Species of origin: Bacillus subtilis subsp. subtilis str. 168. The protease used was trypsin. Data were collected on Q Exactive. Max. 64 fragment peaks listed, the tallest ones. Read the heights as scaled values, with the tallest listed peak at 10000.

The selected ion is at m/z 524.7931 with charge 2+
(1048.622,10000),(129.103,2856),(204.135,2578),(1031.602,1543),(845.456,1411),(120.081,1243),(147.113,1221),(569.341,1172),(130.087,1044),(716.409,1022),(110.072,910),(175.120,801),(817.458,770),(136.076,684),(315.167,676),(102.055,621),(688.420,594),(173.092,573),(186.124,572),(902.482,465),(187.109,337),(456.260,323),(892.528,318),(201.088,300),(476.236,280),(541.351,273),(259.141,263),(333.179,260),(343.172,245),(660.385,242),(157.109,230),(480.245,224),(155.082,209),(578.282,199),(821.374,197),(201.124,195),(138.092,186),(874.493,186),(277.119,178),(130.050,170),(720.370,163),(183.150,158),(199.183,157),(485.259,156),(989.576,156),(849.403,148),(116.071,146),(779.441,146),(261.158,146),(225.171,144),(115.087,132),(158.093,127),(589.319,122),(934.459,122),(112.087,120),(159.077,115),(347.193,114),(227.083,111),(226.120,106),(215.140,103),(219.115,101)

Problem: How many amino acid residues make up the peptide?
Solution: The peptide has 9 residues.

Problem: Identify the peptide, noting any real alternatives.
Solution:
1. RGEILFEGK | 0.99

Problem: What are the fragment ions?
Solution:
129.103 y1-H2O
204.135 y2
845.456 b7
120.081 imm(F)
147.113 y1
569.341 b5
130.087 y1-NH3
716.409 b6
817.458 y7-H2O
315.167 y3-H2O
102.055 imm(E)
186.124 y2-H2O
902.482 b8
187.109 y2-NH3
456.260 b4
333.179 y3
343.172 b3
480.245 y4
112.087 imm(R-NH3)

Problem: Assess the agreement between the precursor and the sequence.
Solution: The calculated m/z is 524.7929, so the error is +0.3 ppm.

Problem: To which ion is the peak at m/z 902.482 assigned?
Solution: What appears at m/z 902.482 is b8, namely the first 8 residues (RGEILFEG), charge 1+.

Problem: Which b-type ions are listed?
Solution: b3, b4, b5, b6, b7 and b8.